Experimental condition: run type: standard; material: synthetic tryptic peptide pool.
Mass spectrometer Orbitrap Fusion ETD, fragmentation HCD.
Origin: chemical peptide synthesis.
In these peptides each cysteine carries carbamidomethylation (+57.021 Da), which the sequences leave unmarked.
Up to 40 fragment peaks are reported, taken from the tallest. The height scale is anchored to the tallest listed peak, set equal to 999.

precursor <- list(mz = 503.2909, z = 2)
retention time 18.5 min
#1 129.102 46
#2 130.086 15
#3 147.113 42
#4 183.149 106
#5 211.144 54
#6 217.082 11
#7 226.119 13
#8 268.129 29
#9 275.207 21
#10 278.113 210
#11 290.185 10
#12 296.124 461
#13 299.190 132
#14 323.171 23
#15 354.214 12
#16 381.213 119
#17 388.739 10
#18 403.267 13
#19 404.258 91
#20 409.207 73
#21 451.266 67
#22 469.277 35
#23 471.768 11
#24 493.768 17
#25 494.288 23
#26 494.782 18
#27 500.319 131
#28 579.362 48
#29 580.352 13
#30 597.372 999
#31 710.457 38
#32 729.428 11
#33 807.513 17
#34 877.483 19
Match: (-17.03)-QSPLPPQKK
Estimated probability: 99%
Other possibilities: n/a
Calculated mass: 1004.5655 Da; Precursor error: +1.8 ppm; Explained intensity: 94%; Bonds covered: 7 of 8; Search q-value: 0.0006; Order taken from the database: Q1-S2
Peak annotations: y1 +K 147.113, y2 +K 275.207, y3 +Q 403.267, y4 +P 500.319, y5 +P 597.372, y5²⁺ 299.190, y6 +L 710.457, y7 +P 807.513, y7²⁺ 404.258, b3 +(-17.03)-QSP 296.124, b4 +L 409.207, y1-H2O 129.102, y1-NH3 130.086, b3-H2O 278.113, a3 268.129, a4 381.213, precursor-H2O²⁺ 494.288, precursor-NH3²⁺ 494.782, int. PL-CO 183.149, int. PL 211.144, int. PQ 226.119, int. PPQ 323.171, int. PQK 354.214, int. PPQK 451.266